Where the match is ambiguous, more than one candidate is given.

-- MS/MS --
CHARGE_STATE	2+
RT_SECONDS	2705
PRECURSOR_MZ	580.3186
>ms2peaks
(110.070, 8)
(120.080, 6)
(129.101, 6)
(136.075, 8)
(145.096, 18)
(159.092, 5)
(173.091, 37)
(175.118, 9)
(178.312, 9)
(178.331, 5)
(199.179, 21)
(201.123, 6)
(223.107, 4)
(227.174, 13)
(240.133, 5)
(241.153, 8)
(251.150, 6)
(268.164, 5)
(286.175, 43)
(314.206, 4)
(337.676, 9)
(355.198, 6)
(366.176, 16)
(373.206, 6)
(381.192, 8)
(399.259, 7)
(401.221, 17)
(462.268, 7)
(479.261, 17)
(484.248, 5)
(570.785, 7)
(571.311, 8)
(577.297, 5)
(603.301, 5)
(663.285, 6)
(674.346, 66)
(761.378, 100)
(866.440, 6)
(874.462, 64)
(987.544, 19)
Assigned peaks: y1 +R = 175.118, y4 +STV = 462.268, y5 +D = 577.297, y6 +P = 674.346, y6++ = 337.676, y7 +S = 761.378, y7++ = 381.192, y8 +L = 874.462, y9 +L = 987.544, b2 +TA = 173.091, b3 +L = 286.175, b4 +L = 399.259, b3-H2O = 268.164, a2 = 145.096, parent-H2O++ = 571.311, int LL-CO = 199.179, int LS = 201.123, int LL = 227.174, int LLS = 314.206
Best match: TALLSPDSTVR, almost certain, 99%
Formula: C49H86N14O18 | Backbone bonds with an ion: 7 of 10 | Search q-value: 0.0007 | Order not fixed by the main ion series: T1-A2, S8-V10

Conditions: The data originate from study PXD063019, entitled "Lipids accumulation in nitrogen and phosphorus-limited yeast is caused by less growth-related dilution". Organisms in this study: Yarrowia lipolytica and Rhodotorula toruloides. The sample was digested using trypsin. Method used for fragmentation: HCD.